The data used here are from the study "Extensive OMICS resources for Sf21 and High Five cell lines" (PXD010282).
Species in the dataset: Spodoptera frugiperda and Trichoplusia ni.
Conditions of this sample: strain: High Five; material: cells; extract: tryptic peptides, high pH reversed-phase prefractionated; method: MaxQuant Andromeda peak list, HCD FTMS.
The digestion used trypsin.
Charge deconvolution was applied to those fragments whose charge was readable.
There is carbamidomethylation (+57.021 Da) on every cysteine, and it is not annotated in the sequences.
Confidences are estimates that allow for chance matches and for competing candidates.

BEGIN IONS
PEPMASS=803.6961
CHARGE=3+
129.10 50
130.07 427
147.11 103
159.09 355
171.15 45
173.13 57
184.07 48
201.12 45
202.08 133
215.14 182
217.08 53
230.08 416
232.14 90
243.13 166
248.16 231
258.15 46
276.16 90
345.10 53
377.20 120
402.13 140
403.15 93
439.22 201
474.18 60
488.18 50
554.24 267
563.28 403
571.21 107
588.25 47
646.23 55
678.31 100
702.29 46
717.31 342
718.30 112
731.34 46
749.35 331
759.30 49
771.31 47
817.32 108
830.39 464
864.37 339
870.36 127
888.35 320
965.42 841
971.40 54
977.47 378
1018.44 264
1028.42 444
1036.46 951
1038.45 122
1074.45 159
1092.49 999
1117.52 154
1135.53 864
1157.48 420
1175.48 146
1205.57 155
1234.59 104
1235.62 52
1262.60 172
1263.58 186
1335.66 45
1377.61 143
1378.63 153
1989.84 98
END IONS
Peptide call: LESEQDDAWTVVATDADWETK
Est. probability: 0.99
Lower-ranked matches: none found
Modified residues: none
Calculated monoisotopic mass: 2408.0656 Da
Precursor mass error: +0.4 ppm
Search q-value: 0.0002
Source protein: Neutral ceramidase (LOC113497718, A0A7E5VXZ3)
Residues: 617-637
Species: Trichoplusia ni
Measured neutral mass: 2408.066 Da
Residues whose order the peaks leave open: L1-E2, S3-D6
Ions assigned: 129.10 (y1-H2O) | 147.11 (y1) | 159.09 (Imm-W) | 173.13 (internal TV-CO) | 201.12 (internal TV) | 215.14 (a2) | 217.08 (internal ES) | 243.13 (b2) | 248.16 (y2) | 377.20 (y3) | 403.15 (internal TDAD) | 474.18 (internal ESEQ) | 488.18 (internal DDAW) | 563.28 (y4) | 678.31 (y5) | 702.29 (b6) | 731.34 (y6-H2O) | 749.35 (y6) | 817.32 (b7) | 864.37 (y7) | 870.36 (b8-H2O) | 888.35 (b8) | 965.42 (y8) | 1018.44 (y9-H2O) | 1036.46 (y9) | 1074.45 (b9) | 1117.52 (y10-H2O) | 1135.53 (y10) | 1157.48 (b10-H2O) | 1175.48 (b10) | 1234.59 (y11) | 1335.66 (y12)